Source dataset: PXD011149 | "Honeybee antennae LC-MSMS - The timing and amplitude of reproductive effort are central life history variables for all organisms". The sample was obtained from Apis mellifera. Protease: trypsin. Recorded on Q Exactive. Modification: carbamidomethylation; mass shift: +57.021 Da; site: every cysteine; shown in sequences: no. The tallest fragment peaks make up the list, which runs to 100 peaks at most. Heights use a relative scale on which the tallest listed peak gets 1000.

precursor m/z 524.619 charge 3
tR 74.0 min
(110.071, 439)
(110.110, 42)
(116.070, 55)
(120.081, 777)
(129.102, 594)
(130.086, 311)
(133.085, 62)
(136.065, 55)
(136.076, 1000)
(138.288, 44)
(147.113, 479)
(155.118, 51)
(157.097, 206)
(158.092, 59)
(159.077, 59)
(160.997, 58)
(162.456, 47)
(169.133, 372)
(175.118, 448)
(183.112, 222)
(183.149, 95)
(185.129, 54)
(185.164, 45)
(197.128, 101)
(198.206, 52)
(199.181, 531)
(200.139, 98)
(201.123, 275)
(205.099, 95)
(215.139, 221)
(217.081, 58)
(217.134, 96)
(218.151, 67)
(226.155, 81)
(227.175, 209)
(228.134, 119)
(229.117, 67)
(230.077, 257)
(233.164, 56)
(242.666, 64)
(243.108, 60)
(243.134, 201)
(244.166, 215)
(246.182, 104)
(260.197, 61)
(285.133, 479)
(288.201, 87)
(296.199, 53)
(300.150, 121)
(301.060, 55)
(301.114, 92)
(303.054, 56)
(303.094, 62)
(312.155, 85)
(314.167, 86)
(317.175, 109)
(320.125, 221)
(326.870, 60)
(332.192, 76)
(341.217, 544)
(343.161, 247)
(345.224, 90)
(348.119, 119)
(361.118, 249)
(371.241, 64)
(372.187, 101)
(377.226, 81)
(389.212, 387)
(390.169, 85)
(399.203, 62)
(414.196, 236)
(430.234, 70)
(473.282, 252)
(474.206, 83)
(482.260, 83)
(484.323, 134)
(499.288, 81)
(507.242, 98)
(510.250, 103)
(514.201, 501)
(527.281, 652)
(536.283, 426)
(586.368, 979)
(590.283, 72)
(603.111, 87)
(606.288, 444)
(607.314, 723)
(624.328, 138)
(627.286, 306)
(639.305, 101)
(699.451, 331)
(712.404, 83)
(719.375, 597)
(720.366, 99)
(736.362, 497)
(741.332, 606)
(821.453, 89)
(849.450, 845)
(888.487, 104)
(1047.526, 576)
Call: ILDANPVLEAFGNAK, probability 99%
Modifications: none
Elemental formula: C71H114N18O22
Calculated mass: 1570.8355 Da
Bond coverage: 11 of 14
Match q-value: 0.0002
Source protein: Myosin heavy chain 95F isoform X1 (LOC409285, A0A7M7MS99)
Protein positions: 198-212
Order taken from the database: D3-N5
Peak assignments: F immonium 120.081, y1-H2O 129.102, y1-NH3 130.086, y1 147.113, a2 199.181, y2-H2O 200.139, y2-NH3 201.123, y2 218.151, b2 227.175, int GNA 243.108, int DAN 301.114, y3 332.192, y4-NH3 372.187, y4 389.212, int LDAN 414.196, a5 499.288, b5-NH3 510.250, b5 527.281, y5 536.283, y6-NH3 590.283, y6 607.314, b6 624.328, y7 736.362, y8 849.450
Probably mixed in: FHGGDINILNDMVK (3+), giving y2 246.182, b2 285.133, b5 514.201, y5 606.288, b6 627.286, y6 719.375, b7 741.332